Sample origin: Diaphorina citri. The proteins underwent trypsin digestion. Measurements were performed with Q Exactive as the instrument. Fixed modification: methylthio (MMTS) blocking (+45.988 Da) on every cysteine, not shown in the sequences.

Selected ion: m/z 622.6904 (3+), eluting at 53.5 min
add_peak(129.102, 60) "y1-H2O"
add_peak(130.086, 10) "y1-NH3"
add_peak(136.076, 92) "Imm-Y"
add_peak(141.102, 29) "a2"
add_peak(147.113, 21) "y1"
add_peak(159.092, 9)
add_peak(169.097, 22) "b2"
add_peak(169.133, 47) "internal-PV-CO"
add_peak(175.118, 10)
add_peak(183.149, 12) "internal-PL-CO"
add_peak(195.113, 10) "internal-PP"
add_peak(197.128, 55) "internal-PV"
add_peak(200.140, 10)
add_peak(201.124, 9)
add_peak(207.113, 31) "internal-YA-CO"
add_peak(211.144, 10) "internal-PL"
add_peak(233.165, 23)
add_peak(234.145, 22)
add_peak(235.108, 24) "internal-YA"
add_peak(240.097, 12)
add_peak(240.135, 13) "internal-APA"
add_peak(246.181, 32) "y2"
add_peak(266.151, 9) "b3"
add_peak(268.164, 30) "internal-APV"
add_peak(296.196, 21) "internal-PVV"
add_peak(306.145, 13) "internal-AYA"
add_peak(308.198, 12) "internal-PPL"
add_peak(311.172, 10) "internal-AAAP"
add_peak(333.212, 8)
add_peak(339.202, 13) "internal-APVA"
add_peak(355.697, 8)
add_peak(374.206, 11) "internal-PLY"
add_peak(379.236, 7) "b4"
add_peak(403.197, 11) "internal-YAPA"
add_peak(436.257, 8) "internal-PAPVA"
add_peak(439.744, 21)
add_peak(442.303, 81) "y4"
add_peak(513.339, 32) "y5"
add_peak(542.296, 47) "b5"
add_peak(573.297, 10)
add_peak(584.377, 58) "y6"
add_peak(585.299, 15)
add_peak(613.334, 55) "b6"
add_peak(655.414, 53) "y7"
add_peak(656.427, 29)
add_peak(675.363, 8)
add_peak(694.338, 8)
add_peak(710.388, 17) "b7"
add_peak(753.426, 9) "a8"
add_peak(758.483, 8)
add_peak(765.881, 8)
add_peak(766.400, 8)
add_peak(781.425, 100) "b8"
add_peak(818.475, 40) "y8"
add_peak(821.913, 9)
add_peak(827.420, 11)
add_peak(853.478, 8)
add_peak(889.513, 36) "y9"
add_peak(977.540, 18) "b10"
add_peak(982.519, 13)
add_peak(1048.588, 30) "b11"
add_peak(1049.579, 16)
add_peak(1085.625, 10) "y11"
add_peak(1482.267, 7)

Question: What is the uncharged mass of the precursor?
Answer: 1865.049 Da; that is (m/z − 1.00728) times 3.

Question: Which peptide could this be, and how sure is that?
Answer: APPLYAPAPVAYAAAPVVK - almost certain

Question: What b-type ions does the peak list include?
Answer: b2, b3, b4, b5, b6, b7, b8, b10 and b11.

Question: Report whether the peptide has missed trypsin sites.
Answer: No site was missed.

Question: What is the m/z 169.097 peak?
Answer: Ion: b2. m/z: 169.097. Corresponds to the first 2 residues (AP), charge 1+.

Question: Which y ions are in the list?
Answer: y1, y2, y4, y5, y6, y7, y8, y9 and y11.